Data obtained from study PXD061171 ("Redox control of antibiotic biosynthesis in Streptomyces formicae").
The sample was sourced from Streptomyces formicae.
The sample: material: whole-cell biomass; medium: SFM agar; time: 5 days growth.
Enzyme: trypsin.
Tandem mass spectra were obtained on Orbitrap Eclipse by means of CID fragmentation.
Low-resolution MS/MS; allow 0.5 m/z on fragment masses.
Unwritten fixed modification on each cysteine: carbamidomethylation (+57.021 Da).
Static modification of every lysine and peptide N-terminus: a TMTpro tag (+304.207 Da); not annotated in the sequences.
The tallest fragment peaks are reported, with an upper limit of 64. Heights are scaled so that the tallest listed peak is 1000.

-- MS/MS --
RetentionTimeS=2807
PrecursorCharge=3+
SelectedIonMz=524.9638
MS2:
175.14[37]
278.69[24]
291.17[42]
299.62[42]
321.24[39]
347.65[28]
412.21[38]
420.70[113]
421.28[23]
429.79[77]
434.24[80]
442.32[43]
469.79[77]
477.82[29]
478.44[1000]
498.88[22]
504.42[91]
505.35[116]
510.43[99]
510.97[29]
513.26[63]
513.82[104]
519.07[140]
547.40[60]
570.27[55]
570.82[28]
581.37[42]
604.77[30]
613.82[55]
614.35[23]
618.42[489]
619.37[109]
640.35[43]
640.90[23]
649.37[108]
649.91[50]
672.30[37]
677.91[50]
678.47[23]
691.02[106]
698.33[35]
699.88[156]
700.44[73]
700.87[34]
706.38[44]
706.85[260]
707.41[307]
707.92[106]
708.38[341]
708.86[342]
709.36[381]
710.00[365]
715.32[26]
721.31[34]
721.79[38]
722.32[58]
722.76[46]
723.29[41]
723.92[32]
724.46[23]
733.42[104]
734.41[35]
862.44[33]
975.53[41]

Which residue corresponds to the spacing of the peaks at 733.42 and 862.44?
The separation is 129.02, consistent with glutamate (E) at residue mass 129.04.

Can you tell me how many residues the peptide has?
Its length is 11 residues.

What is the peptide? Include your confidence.
1. HRLEDAISATR, probability 99%

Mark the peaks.
175.14: y1
420.70: b4 2+
434.24: y4
442.32: b1
478.44: b5 2+
513.82: b6 2+
519.07: precursor-H2O 3+
547.40: y5
581.37: b2-NH3
618.42: y6
619.37: y6 isotope
649.37: b9 2+
691.02: b10-H2O 2+
699.88: b10 2+
733.42: y7
734.41: y7 isotope
862.44: y8
975.53: y9

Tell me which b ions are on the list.
b1, b4, b5, b6, b9 and b10.